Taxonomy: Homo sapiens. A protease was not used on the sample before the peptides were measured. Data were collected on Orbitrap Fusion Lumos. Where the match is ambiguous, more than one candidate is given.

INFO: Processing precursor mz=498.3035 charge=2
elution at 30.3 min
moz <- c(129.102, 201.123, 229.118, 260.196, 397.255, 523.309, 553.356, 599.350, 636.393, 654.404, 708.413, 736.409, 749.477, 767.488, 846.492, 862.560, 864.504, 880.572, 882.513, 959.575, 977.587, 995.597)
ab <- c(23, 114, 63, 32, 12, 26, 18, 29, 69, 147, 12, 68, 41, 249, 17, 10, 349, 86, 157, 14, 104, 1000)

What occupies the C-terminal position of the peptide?
Residue: leucine or isoleucine (L/I).

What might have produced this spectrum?
DLLTRHKL
Confidence: almost certain, 99%
Next best: nothing close

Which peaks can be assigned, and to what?
260.196  y(2)
397.255  y(3)
553.356  y(4)
654.404  y(5)
767.488  y(6)
880.572  y(7)
229.118  b(2)
599.350  b(5)
736.409  b(6)
864.504  b(7)
636.393  y(5)-H2O
749.477  y(6)-H2O
862.560  y(7)-H2O
846.492  b(7)-H2O
201.123  a(2)
708.413  a(6)
995.597  precursor
523.309  internal TRHK

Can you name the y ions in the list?
y2, y3, y4, y5, y6 and y7.